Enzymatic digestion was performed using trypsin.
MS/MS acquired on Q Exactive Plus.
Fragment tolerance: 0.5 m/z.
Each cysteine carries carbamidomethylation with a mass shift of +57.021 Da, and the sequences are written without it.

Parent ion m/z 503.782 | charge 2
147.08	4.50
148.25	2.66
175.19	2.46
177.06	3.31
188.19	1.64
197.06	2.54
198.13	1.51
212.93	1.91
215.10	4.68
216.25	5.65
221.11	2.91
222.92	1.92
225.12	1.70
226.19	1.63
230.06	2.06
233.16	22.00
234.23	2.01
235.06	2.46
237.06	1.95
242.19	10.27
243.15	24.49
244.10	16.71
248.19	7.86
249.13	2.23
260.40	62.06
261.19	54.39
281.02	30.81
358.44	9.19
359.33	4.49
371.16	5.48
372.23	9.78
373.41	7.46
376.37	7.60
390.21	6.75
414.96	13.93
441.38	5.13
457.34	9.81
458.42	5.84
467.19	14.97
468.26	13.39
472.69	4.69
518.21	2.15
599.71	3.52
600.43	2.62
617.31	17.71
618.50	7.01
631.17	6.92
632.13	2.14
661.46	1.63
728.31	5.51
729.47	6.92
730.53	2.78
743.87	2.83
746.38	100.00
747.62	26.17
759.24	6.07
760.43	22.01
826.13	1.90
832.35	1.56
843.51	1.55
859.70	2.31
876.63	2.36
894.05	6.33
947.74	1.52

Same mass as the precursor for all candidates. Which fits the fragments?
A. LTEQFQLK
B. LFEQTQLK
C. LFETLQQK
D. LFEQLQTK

The answer is LFEQLQTK, option D.

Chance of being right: 0.98
Labelled peaks: y1 at 147.08, y2 at 248.19, y3 at 376.37, y5 at 617.31, y6 at 746.38, b3 at 390.21, b4 at 518.21, y5-NH3 at 600.43, y6-H2O at 728.31, y6-NH3 at 729.47, b2-H2O at 243.15, b3-H2O at 372.23, a2 at 233.16, y5 iso1 at 618.50, y6-NH3 iso1 at 730.53